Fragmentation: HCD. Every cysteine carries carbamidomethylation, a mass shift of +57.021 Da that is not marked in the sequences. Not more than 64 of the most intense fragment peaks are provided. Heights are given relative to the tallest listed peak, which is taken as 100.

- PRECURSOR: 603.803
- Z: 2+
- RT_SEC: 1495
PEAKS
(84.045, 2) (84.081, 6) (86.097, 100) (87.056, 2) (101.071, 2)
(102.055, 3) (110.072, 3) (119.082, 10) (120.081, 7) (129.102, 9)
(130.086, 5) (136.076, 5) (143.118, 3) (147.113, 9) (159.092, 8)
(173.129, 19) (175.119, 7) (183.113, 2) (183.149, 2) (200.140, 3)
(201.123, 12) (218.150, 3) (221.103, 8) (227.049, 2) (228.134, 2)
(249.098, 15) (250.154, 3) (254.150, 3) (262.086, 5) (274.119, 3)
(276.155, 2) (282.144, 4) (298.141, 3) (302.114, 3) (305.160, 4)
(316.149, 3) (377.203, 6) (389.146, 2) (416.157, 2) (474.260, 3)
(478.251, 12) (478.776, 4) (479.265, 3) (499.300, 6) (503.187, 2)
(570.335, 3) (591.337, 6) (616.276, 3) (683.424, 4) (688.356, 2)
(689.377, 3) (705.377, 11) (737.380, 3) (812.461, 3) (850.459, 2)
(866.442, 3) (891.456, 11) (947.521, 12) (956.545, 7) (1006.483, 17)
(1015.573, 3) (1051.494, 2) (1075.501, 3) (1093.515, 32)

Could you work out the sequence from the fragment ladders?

Precursor m/z 603.803, charge 2+, neutral mass 1205.591 Da.

Beginning at water plus a proton (19.018), read the y ions from the C-terminus:
y1 147.113: +128.095 = K
y2 276.155: +129.042 = E
y3 377.203: +101.048 = T
y4 478.251: +101.048 = T
y5 591.337: +113.086 = L/I
y6 705.377: +114.040 = N
y7 891.456: +186.079 = W
y8 1006.483: +115.027 = D
y9 1093.515: +87.032 = S
MH+ minus the last y ion: 113.08 = L/I

b series, read from the N-terminus, beginning at a proton (1.007):
b2 201.123: +200.116 = maybe L/I + S, or T + V; order not shown
b3 316.149: +115.026 = D
b5 616.276: +300.127 = maybe H + Y, or N + W; order not shown

The peptide matched here is ISDWNLTTEK; its mass is calculated as 1205.593 Da. The ladders do not distinguish L from I.

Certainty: confident, 99%
Matched peaks: 147.113 y1 | 276.155 y2 | 377.203 y3 | 478.251 y4 | 591.337 y5 | 705.377 y6 | 891.456 y7 | 1006.483 y8 | 1093.515 y9 | 201.123 b2 | 316.149 b3 | 616.276 b5 | 129.102 y1-H2O | 130.086 y1-NH3 | 688.356 y6-NH3 | 1075.501 y9-H2O | 183.113 b2-H2O | 298.141 b3-H2O | 173.129 a2 | 200.140 internal NL-CO | 228.134 internal NL | 274.119 internal DW-CO | 302.114 internal DW | 389.146 internal SDW | 416.157 internal DWN | 503.187 internal SDWN | 84.045 immonium E-H2O | 84.081 immonium K-NH3 | 86.097 immonium L/I | 87.056 immonium N | 102.055 immonium E | 159.092 immonium W